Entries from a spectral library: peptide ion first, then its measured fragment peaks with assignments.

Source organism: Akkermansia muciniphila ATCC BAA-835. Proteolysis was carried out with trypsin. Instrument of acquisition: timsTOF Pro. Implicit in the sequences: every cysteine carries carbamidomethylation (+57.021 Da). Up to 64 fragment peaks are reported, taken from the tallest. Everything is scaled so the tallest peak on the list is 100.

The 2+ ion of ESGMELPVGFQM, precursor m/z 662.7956
244.127 22
261.087 23 y2-NH3
277.137 34
278.112 16 y2
318.111 12 internal GME
384.265 27
399.200 23
402.224 27
411.250 22
428.209 38
431.197 22 internal GMEL
439.253 16 internal ELPV
450.706 37
470.166 26
471.151 31
482.204 27 y4
488.187 30
492.260 23
507.195 31
516.177 33 b5-H2O
524.741 36
525.187 42
525.332 33
526.196 42
527.266 15
527.797 40
529.280 32 internal PVGFQ
530.257 14
534.187 28 b5
537.333 22
548.783 25
579.254 33
583.319 45
585.324 22
591.326 16
600.300 18
605.337 17
606.397 24
615.665 24
620.274 24
629.270 17 b6-H2O
647.256 47
647.282 34 b6
654.345 25
664.812 35
678.320 100 y6
723.314 22
739.418 15
744.321 20 b7
750.316 31
783.363 14
809.417 22
810.398 16
826.469 15
835.398 31
835.467 28
838.442 20
866.450 15
881.338 41
882.393 30 b9-H2O
885.413 28
900.412 21 b9
921.397 26
1080.588 21
Chance of being right: 99%

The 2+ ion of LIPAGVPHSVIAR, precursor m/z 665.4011
226.119 3 internal PAG
227.177 1 b2
235.120 1
297.193 8
325.185 8 internal PAGV
340.182 1
341.712 2
359.236 2 y3
390.229 2 y7(2+)
403.213 1
410.273 1
422.238 2 internal PAGVP
438.268 3
452.281 2 b5
543.314 1 y11-H2O(2+)
545.336 5 y5
551.355 2 b6
552.286 4
608.864 1 y12(2+)
682.396 3 y6
779.447 40 y7
878.518 1 y8
935.549 2 y9
1006.571 1 y10
1103.627 100 y11
1103.976 1
Chance of being right: 99%

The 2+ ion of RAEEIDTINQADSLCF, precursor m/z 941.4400
308.106 4 y2-H2O
326.116 57 y2
328.111 5
357.182 4 b3
429.170 4 internal NQAD
439.198 9 y3
476.182 4 internal DSLC
486.231 8 b4
526.229 8 y4
571.320 3 a5
572.286 5
577.278 3 b10-NH3(2+)
599.312 20 b5
611.264 3
612.795 3 b11-NH3(2+)
624.244 3
641.251 11 y5
670.308 3 b12-NH3(2+)
704.813 3
712.294 23 y6
713.357 3
715.349 3
757.330 3
764.873 4
789.315 7
815.388 21 b7
840.350 16 y7
851.387 3
858.873 3
886.922 3
887.513 4
901.485 3
911.458 3
928.469 60 b8
930.486 3
935.459 4
944.452 3
954.389 24 y8
993.486 3
1042.511 10 b9
1059.543 7
1170.566 26 b10
1241.602 15 b11
1339.610 5 b12-NH3
1356.634 18 b12
1425.657 41 b13-H2O
1443.672 29 b13
1510.741 7
1520.718 11
1538.742 25 b14-H2O
1556.749 13 b14
1573.776 4
1585.691 5
1625.768 9
1688.789 11 a15
1698.766 10 b15-H2O
1716.785 32 b15
1754.803 3
1863.846 29
1878.914 5
1879.982 19
1881.861 100 parent
1883.964 12
1885.821 4
Chance of being right: 90%

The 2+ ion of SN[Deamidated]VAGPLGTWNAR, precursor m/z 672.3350
203.068 3 b2
274.133 6
297.194 2
302.138 6 b3
313.119 3
314.134 2
345.180 5
346.175 2
355.156 4 b4-H2O
360.194 2 y3
360.207 2
373.172 5 b4
373.188 2
402.197 14
412.181 4 b5-H2O
431.184 2
431.196 2
457.705 3
482.224 2
490.262 2
491.268 2
497.272 2
509.233 2 b6-H2O
517.805 4
521.769 9 y10(2+)
521.783 4
522.171 3
546.033 2
546.274 17 y4
555.299 2
558.749 2
560.815 2
571.307 6 y11(2+)
581.713 2
582.209 3
584.300 3
590.733 2
594.357 3
628.817 2 y12(2+)
639.874 3
640.332 7 b7
647.323 13 y5
654.845 4
659.403 6
663.333 9 parent-H2O(2+)
686.320 6
697.350 7 b8
704.344 43 y6
750.901 2
753.424 3
769.398 4
778.414 3
817.433 11 y7
830.933 2
843.492 12
868.435 3
914.480 30
914.488 15 y8
971.502 48 y9
972.521 3
1042.540 31 y10
1326.712 11
1343.666 100 parent
1343.722 35
Chance of being right: 99%

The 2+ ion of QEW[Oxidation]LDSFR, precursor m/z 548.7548
203.082 5
207.119 5
212.106 5
213.084 4
235.118 6
240.096 6 b2-H2O
240.127 7
257.158 5
368.187 4
369.715 5
370.245 5
372.174 4
399.244 4
408.179 4
409.219 23 y3
411.203 29 y6-H2O(2+)
416.163 4
420.710 4
421.187 5
426.146 9
429.730 6
440.627 5
441.757 7
442.172 7 b3-H2O
443.152 18 b3-NH3
473.270 23
475.736 4
492.215 4
505.785 5
506.222 4
524.246 57 y4
525.237 8
534.267 5
543.323 4
568.299 5
570.341 7
572.338 6
586.303 7
589.314 32
591.268 4
591.291 5
606.289 6
637.327 100 y5
664.310 5
670.281 5 b5-H2O
670.338 4
682.346 17
698.378 16
700.404 5
705.350 9
712.413 4
730.318 4
731.400 4
759.378 9
812.478 4
821.393 44 y6-H2O
830.421 17
839.404 37 y6
842.414 4
849.384 4
943.494 7
968.403 4
969.445 6
1078.490 81
Chance of being right: 90%